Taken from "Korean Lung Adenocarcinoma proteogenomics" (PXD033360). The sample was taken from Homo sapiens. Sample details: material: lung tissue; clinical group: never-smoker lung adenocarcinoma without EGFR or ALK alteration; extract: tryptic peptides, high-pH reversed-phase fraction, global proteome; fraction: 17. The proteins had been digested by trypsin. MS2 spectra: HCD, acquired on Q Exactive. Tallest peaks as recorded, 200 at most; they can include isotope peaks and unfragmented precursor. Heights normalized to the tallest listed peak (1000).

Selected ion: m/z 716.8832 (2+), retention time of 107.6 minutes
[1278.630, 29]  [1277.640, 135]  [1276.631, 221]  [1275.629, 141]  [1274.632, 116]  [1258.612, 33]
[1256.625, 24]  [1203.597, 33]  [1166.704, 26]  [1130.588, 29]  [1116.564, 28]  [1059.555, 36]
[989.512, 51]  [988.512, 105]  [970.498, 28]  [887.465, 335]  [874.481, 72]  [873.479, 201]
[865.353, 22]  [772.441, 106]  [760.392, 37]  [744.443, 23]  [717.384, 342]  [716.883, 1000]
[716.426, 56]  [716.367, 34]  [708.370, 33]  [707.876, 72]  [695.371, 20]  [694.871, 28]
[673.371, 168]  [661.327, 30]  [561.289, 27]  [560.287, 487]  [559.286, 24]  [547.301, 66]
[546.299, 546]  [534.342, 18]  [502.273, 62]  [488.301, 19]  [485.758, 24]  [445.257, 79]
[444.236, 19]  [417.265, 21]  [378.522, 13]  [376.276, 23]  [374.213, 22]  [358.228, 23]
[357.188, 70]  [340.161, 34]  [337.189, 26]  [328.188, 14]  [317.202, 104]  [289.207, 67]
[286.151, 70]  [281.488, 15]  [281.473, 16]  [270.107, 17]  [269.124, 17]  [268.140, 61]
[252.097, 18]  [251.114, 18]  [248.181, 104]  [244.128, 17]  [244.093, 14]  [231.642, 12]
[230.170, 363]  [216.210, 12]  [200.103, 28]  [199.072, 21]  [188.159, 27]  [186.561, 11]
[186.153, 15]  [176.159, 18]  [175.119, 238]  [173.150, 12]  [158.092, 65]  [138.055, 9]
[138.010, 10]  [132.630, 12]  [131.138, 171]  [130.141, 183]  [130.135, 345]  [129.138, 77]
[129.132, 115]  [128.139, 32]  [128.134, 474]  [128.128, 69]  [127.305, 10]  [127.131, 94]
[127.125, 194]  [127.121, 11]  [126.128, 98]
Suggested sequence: (tmt)-SQDLVDTAAQR [0.99]
Precursor error: -0.1 ppm | Bond coverage: 10 of 10 | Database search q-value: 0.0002 | From protein: Collagen alpha-1(VII) chain (COL7A1, Q02388) | Species: Homo sapiens | Residues the ladder does not order: none
Identified fragments: prec(2+) at 716.883, y(5) at 546.299, b(3) at 560.287, reporter at 128.134, intact tag at 230.170, reporter at 130.135, prec(2+)+i at 717.384, b(6) at 887.465, y(1) at 175.119, y(8) at 873.479, reporter at 127.125, reporter at 130.141, reporter at 131.138, b(4) at 673.371, reporter at 129.132, b(5) at 772.441, b(7) at 988.512, b(1) at 317.202, reporter at 126.128, reporter at 127.131, b(2) at 445.257, reporter at 129.138, prec-18(2+) at 707.876, y(8)+i at 874.481, y(3)-17 at 357.188, y(2)-17 at 286.151, reporter at 128.128, a(1) at 289.207, y(5)+i at 547.301, y(1)-17 at 158.092, b(7)+i at 989.512, y(7) at 760.392, b(8) at 1059.555, reporter at 128.139, y(6) at 661.327, b(9) at 1130.588, y(10) at 1116.564, b(7)-18 at 970.498, internal AQ at 200.103, b(3)+i at 561.289, a(5) at 744.443, y(3) at 374.213, a(2) at 417.265, internal TAA at 244.128, internal DLV at 328.188, internal QD at 244.093, reporter at 127.121